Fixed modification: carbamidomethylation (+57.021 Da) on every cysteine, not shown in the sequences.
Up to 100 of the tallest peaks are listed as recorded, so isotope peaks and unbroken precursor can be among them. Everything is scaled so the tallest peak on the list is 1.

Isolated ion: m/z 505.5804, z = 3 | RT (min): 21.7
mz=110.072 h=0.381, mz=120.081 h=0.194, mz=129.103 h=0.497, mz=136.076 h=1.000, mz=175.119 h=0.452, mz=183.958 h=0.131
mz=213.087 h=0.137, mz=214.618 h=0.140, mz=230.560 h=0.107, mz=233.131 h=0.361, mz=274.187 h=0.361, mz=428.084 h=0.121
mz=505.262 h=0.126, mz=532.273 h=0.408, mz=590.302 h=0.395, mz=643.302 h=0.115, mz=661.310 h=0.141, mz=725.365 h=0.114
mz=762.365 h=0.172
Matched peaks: 175.119 (y1) | 274.187 (y2) | 532.273 (y4) | 661.310 (y5) | 762.365 (y6) | 590.302 (b5) | 643.302 (y5-H2O) | 120.081 (immonium F) | 136.076 (immonium Y)
Peptide call: QRTFGYTEEEVR [99%]
Theoretical neutral mass: 1513.7161 Da
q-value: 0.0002
Order taken from the database: Q1-G5

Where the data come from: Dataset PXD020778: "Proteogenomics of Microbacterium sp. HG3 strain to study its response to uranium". The sample comes from Microbacterium sp. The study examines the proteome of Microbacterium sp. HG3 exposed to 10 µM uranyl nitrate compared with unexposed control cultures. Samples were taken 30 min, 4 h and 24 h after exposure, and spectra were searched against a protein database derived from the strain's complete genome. Conditions of this sample: strain: HG3. The proteins had been digested by trypsin. These spectra were measured on Q Exactive HF.